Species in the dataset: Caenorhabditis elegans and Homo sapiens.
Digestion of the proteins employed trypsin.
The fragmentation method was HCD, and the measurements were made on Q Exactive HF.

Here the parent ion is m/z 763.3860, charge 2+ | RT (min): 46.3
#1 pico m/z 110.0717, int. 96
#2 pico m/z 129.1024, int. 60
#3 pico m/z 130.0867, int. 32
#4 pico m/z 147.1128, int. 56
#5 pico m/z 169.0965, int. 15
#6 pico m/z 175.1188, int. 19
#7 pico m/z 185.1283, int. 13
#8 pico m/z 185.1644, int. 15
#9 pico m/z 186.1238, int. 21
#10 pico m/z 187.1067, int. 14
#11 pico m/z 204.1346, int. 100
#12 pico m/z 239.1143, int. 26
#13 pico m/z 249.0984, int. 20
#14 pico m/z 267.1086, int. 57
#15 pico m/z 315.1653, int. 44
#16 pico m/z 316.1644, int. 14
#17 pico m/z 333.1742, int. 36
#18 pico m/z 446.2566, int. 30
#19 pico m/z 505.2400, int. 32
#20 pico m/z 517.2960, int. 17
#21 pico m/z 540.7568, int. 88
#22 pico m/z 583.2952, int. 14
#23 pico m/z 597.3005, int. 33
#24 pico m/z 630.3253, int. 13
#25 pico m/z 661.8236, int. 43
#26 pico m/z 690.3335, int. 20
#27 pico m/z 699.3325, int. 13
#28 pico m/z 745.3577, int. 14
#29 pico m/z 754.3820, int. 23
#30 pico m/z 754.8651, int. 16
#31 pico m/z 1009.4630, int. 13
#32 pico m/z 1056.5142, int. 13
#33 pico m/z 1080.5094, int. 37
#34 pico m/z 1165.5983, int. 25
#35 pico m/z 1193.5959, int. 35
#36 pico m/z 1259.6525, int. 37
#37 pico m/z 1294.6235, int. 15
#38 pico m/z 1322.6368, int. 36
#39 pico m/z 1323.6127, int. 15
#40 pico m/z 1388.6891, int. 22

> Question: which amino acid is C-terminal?
It is lysine (K).

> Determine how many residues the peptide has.
Length: 14 residues.

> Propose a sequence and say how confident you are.
HEGTERDLAALEGK - 0.99

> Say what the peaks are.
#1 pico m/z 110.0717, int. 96 H immonium
#2 pico m/z 129.1024, int. 60 y1-H2O
#3 pico m/z 130.0867, int. 32 y1-NH3
#4 pico m/z 147.1128, int. 56 y1
#5 pico m/z 169.0965, int. 15 none
#6 pico m/z 175.1188, int. 19 none
#7 pico m/z 185.1283, int. 13 internal LA
#8 pico m/z 185.1644, int. 15 none
#9 pico m/z 186.1238, int. 21 y2-H2O
#10 pico m/z 187.1067, int. 14 y2-NH3
#11 pico m/z 204.1346, int. 100 y2
#12 pico m/z 239.1143, int. 26 a2
#13 pico m/z 249.0984, int. 20 b2-H2O
#14 pico m/z 267.1086, int. 57 b2
#15 pico m/z 315.1653, int. 44 y3-H2O
#16 pico m/z 316.1644, int. 14 none
#17 pico m/z 333.1742, int. 36 y3
#18 pico m/z 446.2566, int. 30 y4
#19 pico m/z 505.2400, int. 32 b9(2+)
#20 pico m/z 517.2960, int. 17 y5
#21 pico m/z 540.7568, int. 88 b10(2+)
#22 pico m/z 583.2952, int. 14 none
#23 pico m/z 597.3005, int. 33 b11(2+)
#24 pico m/z 630.3253, int. 13 y12(2+)
#25 pico m/z 661.8236, int. 43 b12(2+)
#26 pico m/z 690.3335, int. 20 b13(2+)
#27 pico m/z 699.3325, int. 13 none
#28 pico m/z 745.3577, int. 14 none
#29 pico m/z 754.3820, int. 23 parent-H2O(2+)
#30 pico m/z 754.8651, int. 16 parent-NH3(2+)
#31 pico m/z 1009.4630, int. 13 b9
#32 pico m/z 1056.5142, int. 13 none
#33 pico m/z 1080.5094, int. 37 b10
#34 pico m/z 1165.5983, int. 25 a11
#35 pico m/z 1193.5959, int. 35 b11
#36 pico m/z 1259.6525, int. 37 y12
#37 pico m/z 1294.6235, int. 15 none
#38 pico m/z 1322.6368, int. 36 b12
#39 pico m/z 1323.6127, int. 15 none
#40 pico m/z 1388.6891, int. 22 y13

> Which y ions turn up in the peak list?
y1, y2, y3, y4, y5, y12 and y13.